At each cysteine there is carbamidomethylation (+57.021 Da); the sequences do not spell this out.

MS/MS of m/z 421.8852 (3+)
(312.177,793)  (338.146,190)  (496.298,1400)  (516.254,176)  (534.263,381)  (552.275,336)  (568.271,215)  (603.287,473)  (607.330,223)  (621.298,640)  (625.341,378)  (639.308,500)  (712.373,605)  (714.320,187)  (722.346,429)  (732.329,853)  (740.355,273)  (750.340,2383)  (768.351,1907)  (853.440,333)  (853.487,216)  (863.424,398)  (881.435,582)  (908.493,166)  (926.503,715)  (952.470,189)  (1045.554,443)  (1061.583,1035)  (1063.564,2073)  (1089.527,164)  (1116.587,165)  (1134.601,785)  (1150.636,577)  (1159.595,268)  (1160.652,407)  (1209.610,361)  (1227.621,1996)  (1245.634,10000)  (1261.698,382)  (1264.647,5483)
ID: EAHK[hydroxyisobutyryl]SEIAHR 90%
Mods: hydroxyisobutyrylation on K4
Elemental formula: C53H86N18O18
Explained intensity: 42%
Cleavages seen: 9 of 9
From protein: Albumin (Alb, P07724)
Residues: 25-34
Organism: Mus musculus
Observed mass: 1262.634 Da
Order not fixed by the main ion series: none
Annotation:
(312.177,793) [y2]  (338.146,190) [b3]  (496.298,1400) [y4]  (516.254,176) [n/a]  (534.263,381) [b4-H2O]  (552.275,336) [b4]  (568.271,215) [internal HK[hydroxyisobutyryl]SE]  (603.287,473) [n/a]  (607.330,223) [y5-H2O]  (621.298,640) [b5-H2O]  (625.341,378) [y5]  (639.308,500) [b5]  (712.373,605) [y6]  (714.320,187) [n/a]  (722.346,429) [n/a]  (732.329,853) [n/a]  (740.355,273) [a6]  (750.340,2383) [b6-H2O]  (768.351,1907) [b6]  (853.440,333) [a7]  (853.487,216) [n/a]  (863.424,398) [b7-H2O]  (881.435,582) [b7]  (908.493,166) [y7-H2O]  (926.503,715) [y7]  (952.470,189) [b8]  (1045.554,443) [y8-H2O]  (1061.583,1035) [n/a]  (1063.564,2073) [y8]  (1089.527,164) [b9]  (1116.587,165) [y9-H2O]  (1134.601,785) [y9]  (1150.636,577) [n/a]  (1159.595,268) [n/a]  (1160.652,407) [n/a]  (1209.610,361) [n/a]  (1227.621,1996) [n/a]  (1245.634,10000) [n/a]  (1261.698,382) [n/a]  (1264.647,5483) [n/a]

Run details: organism=Mus musculus. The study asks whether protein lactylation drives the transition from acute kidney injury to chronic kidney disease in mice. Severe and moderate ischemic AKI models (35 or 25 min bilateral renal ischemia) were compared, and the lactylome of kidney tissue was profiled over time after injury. Sample conditions: material: kidney. Digestion was done with trypsin. For these measurements the instrument was timsTOF Pro. Fragment m/z values are singly charged equivalents where a charge could be assigned, and as recorded otherwise.